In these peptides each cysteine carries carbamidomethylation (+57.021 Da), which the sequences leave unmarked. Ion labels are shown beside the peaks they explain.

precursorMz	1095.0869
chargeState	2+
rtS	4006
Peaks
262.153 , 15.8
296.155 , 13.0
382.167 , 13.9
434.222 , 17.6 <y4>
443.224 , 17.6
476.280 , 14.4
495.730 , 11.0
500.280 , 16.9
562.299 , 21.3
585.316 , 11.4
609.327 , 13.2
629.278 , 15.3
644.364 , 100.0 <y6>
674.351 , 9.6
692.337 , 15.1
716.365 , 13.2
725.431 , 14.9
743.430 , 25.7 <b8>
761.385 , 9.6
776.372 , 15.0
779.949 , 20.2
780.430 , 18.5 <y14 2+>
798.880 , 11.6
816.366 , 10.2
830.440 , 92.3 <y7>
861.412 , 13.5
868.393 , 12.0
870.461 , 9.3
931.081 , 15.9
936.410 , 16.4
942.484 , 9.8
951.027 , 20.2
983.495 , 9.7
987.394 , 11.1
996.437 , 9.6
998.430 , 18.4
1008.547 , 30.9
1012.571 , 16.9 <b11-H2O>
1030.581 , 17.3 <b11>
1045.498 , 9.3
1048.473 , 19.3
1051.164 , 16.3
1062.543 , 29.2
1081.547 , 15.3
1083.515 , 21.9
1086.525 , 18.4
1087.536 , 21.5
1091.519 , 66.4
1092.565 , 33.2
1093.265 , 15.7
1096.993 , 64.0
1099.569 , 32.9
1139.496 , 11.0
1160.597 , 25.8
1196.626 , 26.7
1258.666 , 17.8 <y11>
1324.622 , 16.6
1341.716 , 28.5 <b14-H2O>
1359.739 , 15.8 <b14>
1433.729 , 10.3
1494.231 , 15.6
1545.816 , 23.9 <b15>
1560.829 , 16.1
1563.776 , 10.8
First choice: AIITGSSLSTVESLWPIETGK
Confidence: 90%
PTMs: none; Calculated mass: 2188.1627 Da; Precursor error: -1.6 ppm; Matched intensity: 28%; Cleavages seen: 7 of 20; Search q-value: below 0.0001; Residues whose order the peaks leave open: A1-S7, S9-T10, E12-L14, P16-I17, E18-K21

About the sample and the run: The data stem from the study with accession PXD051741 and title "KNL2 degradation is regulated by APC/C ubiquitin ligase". The sample was taken from Arabidopsis thaliana. The sample: extract: IgG bead affinity purification, in-gel tryptic digest. Proteolysis: trypsin. Note that the instrument was maXis.